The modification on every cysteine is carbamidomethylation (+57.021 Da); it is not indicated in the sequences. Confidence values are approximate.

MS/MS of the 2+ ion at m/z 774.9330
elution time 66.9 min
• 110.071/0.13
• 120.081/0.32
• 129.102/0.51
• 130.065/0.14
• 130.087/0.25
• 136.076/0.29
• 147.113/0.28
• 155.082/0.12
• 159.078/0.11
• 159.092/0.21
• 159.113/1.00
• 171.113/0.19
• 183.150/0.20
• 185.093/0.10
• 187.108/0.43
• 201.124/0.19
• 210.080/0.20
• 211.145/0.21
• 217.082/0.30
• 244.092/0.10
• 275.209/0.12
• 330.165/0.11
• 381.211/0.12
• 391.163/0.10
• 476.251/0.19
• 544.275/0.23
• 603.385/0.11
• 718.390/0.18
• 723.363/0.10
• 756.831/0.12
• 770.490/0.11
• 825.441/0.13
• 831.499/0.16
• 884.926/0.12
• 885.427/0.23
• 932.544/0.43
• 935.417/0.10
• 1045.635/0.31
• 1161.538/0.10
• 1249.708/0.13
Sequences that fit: {"IGEGFLTDLSQLKK": "99%"}
Modified residues: none
Calculated mass: 1547.8559 Da
Mass error: -2.9 ppm
Explained intensity: 39%
Backbone bonds with an ion: 8 of 13
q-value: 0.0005
Source protein: Glycogen phosphorylase, brain form (Pygb, Q8CI94)
Protein's organism: Mus musculus
Measured neutral mass: 1547.851 Da
Labelled peaks: immonium F at 120.081; y1-H2O at 129.102; y1-NH3 at 130.087; y1 at 147.113; b2 at 171.113; internal GEG at 244.092; y2 at 275.209; internal LTD at 330.165; internal GEGF at 391.163; y5 at 603.385; b7 at 718.390; y7 at 831.499; y8 at 932.544; y9 at 1045.635; y11 at 1249.708

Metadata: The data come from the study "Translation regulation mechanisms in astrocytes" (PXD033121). The sample was prepared from Mus musculus. For digestion, trypsin was used. Spectra were acquired by HCD fragmentation; the instrument was Q Exactive HF.